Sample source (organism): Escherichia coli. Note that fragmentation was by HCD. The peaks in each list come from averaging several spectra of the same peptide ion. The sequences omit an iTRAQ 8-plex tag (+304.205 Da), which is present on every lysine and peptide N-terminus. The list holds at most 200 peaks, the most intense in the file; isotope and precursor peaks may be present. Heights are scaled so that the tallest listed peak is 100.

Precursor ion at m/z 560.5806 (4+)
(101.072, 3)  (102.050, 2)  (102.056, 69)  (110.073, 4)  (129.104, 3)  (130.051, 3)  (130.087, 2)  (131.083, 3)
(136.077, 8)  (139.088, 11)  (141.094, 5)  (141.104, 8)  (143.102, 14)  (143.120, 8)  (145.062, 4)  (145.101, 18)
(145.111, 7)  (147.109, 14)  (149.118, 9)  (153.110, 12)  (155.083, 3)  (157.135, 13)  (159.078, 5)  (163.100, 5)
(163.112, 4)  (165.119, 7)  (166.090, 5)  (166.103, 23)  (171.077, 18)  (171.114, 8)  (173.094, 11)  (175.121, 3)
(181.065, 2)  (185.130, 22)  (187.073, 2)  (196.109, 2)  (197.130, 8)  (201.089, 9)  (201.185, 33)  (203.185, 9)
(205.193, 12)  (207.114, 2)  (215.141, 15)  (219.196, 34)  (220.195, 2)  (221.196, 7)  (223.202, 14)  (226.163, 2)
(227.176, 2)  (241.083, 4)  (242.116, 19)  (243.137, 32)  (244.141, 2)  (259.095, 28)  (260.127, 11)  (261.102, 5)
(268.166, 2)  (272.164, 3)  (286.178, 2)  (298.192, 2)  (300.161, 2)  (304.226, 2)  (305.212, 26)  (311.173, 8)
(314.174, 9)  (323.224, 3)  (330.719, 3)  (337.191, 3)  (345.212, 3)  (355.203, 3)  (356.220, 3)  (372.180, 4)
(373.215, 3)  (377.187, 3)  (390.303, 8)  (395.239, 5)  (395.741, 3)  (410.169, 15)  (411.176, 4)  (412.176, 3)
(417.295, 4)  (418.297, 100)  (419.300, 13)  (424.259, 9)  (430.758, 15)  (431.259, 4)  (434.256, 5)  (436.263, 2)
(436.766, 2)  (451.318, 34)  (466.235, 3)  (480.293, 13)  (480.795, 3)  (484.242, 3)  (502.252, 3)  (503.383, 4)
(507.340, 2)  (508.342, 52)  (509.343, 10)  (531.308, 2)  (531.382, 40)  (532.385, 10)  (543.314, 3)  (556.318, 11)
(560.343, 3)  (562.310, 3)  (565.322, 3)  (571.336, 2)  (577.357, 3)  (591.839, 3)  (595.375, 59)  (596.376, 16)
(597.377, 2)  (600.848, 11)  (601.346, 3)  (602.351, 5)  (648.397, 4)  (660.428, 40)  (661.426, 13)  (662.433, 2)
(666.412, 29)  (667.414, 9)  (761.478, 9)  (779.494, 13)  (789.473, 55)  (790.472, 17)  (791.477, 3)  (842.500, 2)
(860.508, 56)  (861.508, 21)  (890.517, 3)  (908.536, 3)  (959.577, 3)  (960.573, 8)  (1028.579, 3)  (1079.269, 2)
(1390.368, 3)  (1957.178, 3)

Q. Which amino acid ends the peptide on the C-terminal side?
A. K = lysine.

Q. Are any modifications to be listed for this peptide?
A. No.

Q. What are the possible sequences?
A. ILEEAVSTALELASGK
Reliability: confident

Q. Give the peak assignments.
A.
102.056 → imm E
131.083 → internal-AS-CO
143.120 → internal-AV-CO
145.062 → internal-SG
145.101 → internal-TA-CO
155.083 → internal-TA-H2O
157.135 → internal-AL-CO
159.078 → internal-AS
171.114 → internal-AV
173.094 → internal-TA
185.130 → internal-AL
201.089 → internal-EA
215.141 → internal-LE-CO
226.163 → y1 2+
241.083 → internal-EE-H2O
242.116 → internal-STA-H2O
243.137 → internal-LE
244.141 → internal-LE iso1
259.095 → internal-EE
260.127 → internal-STA
268.166 → internal-TAL-H2O
272.164 → internal-LAS
286.178 → internal-TAL
298.192 → y3 2+
300.161 → internal-EAV
305.212 → tag ion
314.174 → internal-ALE
356.220 → internal-LEL
372.180 → internal-LEE
373.215 → internal-STAL
390.303 → a1
418.297 → b1
419.300 → b1 iso1
451.318 → y1
503.383 → a2
508.342 → y2
509.343 → y2 iso1
531.382 → b2
532.385 → b2 iso1
577.357 → y3-H2O
595.375 → y3
596.376 → y3 iso1
597.377 → y3 iso2
648.397 → y4-H2O
660.428 → b3
661.426 → b3 iso1
662.433 → b3 iso2
666.412 → y4
667.414 → y4 iso1
761.478 → y5-H2O
779.494 → y5
789.473 → b4
790.472 → b4 iso1
791.477 → b4 iso2
842.500 → b5-H2O
860.508 → b5
861.508 → b5 iso1
908.536 → y6
959.577 → b6

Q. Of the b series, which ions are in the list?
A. b1, b2, b3, b4, b5 and b6.

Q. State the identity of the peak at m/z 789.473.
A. m/z 789.473 is b4: the first 4 residues (ILEE), charge 1+.

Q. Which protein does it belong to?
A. Metalloprotease PmbA (pmbA, P0AFK0), residues 17 to 32.

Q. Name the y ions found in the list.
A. y1, y2, y3, y4, y5 and y6.